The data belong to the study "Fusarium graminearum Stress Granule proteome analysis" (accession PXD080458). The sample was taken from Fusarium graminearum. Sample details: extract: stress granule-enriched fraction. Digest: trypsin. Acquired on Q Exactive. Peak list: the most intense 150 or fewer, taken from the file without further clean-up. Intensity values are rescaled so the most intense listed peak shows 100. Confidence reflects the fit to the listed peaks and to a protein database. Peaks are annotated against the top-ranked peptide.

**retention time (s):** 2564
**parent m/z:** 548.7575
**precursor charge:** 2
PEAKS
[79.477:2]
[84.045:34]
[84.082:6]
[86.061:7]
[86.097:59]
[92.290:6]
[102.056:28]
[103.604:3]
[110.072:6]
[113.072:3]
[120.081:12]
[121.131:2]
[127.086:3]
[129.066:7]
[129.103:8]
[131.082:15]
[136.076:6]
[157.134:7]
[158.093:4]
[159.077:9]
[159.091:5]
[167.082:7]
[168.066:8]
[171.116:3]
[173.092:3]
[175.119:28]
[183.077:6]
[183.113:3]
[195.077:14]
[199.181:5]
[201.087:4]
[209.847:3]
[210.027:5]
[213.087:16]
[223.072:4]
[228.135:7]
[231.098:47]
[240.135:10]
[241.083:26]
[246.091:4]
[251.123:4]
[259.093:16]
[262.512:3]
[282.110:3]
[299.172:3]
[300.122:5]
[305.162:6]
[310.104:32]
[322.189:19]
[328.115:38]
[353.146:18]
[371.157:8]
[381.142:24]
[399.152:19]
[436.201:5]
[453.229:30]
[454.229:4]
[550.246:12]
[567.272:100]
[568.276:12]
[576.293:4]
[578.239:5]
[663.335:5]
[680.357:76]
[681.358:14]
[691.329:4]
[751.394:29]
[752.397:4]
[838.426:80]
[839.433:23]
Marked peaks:
175.119,y1 +R
322.189,y2 +F
453.229,y3 +M
567.272,y4 +N
680.357,y5 +L
751.394,y6 +A
838.426,y7 +S
259.093,b2 +EE
158.093,y1-NH3
305.162,y2-NH3
436.201,y3-NH3
663.335,y5-NH3
241.083,b2-H2O
328.115,b3-H2O
399.152,b4-H2O
102.056,a1
231.098,a2
131.082,internal SA-CO
159.077,internal SA
228.135,internal LN
246.091,internal NM
299.172,internal ALN
84.045,E-H2O immonium
86.097,L/I immonium
120.081,F immonium
454.229,y3 isotope
568.276,y4 isotope
681.358,y5 isotope
752.397,y6 isotope
839.433,y7 isotope
Plausible peptides: {"EESALNMFR": "99%"}
Molecular formula: C46H73N13O16S; Theoretical neutral mass: 1095.5019 Da; Share of listed intensity explained: 73%; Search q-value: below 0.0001; Protein match: Actin-related protein 2/3 complex subunit (FUG_LOCUS145435, A0A2H3FIP8); Position in protein: 303-311; Taxon: Gibberella zeae; Observed mass: 1095.500 Da